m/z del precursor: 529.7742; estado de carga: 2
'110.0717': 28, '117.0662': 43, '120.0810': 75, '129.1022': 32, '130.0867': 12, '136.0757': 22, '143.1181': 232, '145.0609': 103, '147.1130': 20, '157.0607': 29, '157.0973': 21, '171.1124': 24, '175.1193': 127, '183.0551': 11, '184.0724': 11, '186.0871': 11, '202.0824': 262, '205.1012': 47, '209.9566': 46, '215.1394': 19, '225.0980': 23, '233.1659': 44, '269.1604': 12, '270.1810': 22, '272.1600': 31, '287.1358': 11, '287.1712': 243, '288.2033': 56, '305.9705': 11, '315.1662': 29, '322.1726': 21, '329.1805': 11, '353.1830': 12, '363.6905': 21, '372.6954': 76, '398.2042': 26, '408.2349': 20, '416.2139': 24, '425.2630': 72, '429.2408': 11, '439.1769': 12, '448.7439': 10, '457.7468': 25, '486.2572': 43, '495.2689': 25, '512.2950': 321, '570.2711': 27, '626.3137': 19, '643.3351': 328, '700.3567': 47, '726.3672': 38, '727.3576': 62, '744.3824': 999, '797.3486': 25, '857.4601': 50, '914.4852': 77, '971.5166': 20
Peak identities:
110.07 → immonium H
117.07 → a2+
143.12 → GI-CO internal
145.06 → b2+
171.11 → GI internal
175.12 → y1+
184.07 → b3-H2O+
202.08 → b3+
215.14 → IT internal
225.10 → SH internal
272.16 → GIT internal
287.17 → a4+
288.20 → y2+
315.17 → b4+
322.17 → y5++
329.18 → GGIT internal
363.69 → y6-H2O++
372.70 → y6++
398.20 → b5-H2O+
408.23 → y3-NH3+
416.21 → b5+
425.26 → y3+
429.24 → y7++
448.74 → y8-H2O++
457.75 → y8++
486.26 → y9++
495.27 → y4-NH3+
512.30 → y4+
626.31 → y5-NH3+
643.34 → y5+
726.37 → y6-H2O+
727.36 → y6-NH3+
744.38 → y6+
857.46 → y7+
914.49 → y8+
971.52 → y9+
Proposed peptides:
1. SGGITMSHLR [0.99]
Calculated monoisotopic mass: 1057.5339 Da
Error: -0.0 ppm
Explained intensity: 87%
Bond coverage: 9 of 9
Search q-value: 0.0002
Protein: Pyruvate:ferredoxin oxidoreductase (pfo, Q183B6)
Residues: 459-468
Organism: Clostridioides difficile
Residues the ladder does not order: none

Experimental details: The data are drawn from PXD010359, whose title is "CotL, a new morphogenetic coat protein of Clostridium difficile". Organism(s): Clostridioides difficile 630. Conditions of this sample: strain: 630; material: spores; extract: total spore proteins, urea 8 M. Digest: trypsin. Acquired on Q Exactive HF with HCD.